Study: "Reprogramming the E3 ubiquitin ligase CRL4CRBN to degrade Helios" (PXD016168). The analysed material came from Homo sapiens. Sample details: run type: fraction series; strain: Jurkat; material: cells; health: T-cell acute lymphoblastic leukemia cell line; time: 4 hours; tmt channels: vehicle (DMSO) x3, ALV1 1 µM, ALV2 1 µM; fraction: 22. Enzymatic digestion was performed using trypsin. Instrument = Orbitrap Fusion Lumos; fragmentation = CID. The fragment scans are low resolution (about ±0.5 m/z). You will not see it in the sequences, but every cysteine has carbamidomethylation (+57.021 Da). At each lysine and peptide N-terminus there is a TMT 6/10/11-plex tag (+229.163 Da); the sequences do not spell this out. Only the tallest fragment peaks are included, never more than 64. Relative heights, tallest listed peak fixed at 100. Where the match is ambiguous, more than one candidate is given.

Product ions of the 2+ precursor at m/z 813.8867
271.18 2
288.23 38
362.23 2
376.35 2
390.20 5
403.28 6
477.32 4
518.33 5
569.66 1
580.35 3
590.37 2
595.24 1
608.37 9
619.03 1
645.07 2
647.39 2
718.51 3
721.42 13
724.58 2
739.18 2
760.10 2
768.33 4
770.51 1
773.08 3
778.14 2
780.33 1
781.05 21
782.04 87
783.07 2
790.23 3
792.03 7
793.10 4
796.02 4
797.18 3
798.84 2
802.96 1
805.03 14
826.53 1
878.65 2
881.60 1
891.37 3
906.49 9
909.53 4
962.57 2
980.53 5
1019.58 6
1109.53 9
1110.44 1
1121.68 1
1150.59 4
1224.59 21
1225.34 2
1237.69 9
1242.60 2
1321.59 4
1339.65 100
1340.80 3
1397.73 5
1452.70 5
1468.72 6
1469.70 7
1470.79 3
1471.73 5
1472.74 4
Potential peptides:
  CSMLSTAEDDIR, probability 99%
Modifications: only the fixed ones; Calculated monoisotopic mass: 1625.7592 Da; Intensity explained: 58%; Cleavages seen: 10 of 11; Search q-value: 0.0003; From protein: Protein DBF4 homolog A (DBF4, Q9UBU7); Species: Homo sapiens; Stretches of unproven order: S5-T6
Labelled peaks: 1339.65 is b10 | 288.23 is y2 | 1224.59 is b9 | 805.03 is precursor-H2O++ | 721.42 is b4 | 1109.53 is b8 | 1237.69 is y11 | 906.49 is y8 | 608.37 is b3 | 403.28 is y3 | 1019.58 is y9 | 1452.70 is b11 | 980.53 is b7 | 518.33 is y4 | 390.20 is b1 | 909.53 is b6 | 1321.59 is b10-H2O | 1150.59 is y10 | 477.32 is b2 | 718.51 is y6 | 1340.80 is b10 isotope | 580.35 is a3 | 362.23 is a1 | 962.57 is b7-H2O | 647.39 is y5 | 1110.44 is b8 isotope